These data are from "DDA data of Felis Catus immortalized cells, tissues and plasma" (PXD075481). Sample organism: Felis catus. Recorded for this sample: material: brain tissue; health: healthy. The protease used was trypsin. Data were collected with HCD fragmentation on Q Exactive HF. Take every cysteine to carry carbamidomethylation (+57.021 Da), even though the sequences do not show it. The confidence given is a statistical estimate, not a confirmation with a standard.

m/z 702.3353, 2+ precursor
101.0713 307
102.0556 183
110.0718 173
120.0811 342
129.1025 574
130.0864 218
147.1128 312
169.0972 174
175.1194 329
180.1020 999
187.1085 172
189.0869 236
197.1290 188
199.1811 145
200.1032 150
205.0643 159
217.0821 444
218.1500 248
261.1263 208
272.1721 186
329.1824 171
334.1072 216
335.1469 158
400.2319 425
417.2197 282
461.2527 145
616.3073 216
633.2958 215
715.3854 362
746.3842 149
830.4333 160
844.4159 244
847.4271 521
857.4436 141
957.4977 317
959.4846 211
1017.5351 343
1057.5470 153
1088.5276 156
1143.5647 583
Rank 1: IM(+15.99)GELEVTDQPR, probability 99%
PTMs: oxidation on M2
Chemical formula: C58H98N16O22S
Error: -14.4 ppm
Bonds covered: 8 of 11
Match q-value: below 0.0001
Protein match: Organic solute carrier partner 1 (OSCP1, A0ABI7YXZ9)
Organism: Felis catus
Peak identities:
101.0713 307 imm(Q)
102.0556 183 imm(E)
110.0718 173 n/a
120.0811 342 n/a
129.1025 574 n/a
130.0864 218 n/a
147.1128 312 n/a
169.0972 174 n/a
175.1194 329 y1
180.1020 999 n/a
187.1085 172 n/a
189.0869 236 n/a
197.1290 188 b2-CH4SO
199.1811 145 n/a
200.1032 150 n/a
205.0643 159 n/a
217.0821 444 n/a
218.1500 248 n/a
261.1263 208 b2
272.1721 186 y2
329.1824 171 n/a
334.1072 216 internal M(+15.99)GE
335.1469 158 n/a
400.2319 425 y3
417.2197 282 n/a
461.2527 145 n/a
616.3073 216 y5
633.2958 215 n/a
715.3854 362 y6
746.3842 149 n/a
830.4333 160 n/a
844.4159 244 y7
847.4271 521 n/a
857.4436 141 n/a
957.4977 317 y8
959.4846 211 n/a
1017.5351 343 n/a
1057.5470 153 n/a
1088.5276 156 n/a
1143.5647 583 y10